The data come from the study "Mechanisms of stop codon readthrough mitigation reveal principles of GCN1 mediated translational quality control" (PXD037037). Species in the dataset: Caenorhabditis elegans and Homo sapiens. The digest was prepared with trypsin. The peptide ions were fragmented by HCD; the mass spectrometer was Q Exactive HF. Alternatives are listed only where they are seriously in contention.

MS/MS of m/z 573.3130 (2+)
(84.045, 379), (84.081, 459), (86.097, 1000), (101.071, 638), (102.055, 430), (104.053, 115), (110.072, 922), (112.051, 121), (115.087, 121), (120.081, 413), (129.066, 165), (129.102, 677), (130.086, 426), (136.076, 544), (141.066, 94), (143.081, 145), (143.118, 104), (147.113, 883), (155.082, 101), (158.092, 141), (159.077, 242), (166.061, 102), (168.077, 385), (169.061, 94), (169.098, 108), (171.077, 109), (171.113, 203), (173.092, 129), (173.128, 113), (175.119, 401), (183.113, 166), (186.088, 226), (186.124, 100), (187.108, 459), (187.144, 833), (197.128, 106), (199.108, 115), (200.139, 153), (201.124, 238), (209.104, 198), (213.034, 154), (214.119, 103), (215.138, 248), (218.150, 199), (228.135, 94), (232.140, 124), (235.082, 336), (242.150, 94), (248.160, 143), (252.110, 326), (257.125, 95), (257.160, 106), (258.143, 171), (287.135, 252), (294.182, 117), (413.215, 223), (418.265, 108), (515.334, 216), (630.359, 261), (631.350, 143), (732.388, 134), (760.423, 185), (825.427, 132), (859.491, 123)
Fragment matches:
86.097 L/I immonium
147.113 y1
129.102 y1-H2O
101.071 Q immonium
84.081 K-NH3 immonium
130.086 y1-NH3
84.045 Q-NH3 immonium
287.135 b3
159.077 b2
760.423 y8
248.160 y2
859.491 y9
418.265 y4
141.066 b2-H2O
228.135 internal GAV
Possible peptides:
  TGQVDGAVGLTK: near certain
Molecular formula: C48H84N14O18 | Intensity explained: 35% | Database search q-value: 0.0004 | Protein's organism: Caenorhabditis elegans | Neutral mass: 1144.611 Da | Residues whose order the peaks leave open: T1-G2, D5-V8, G9-L10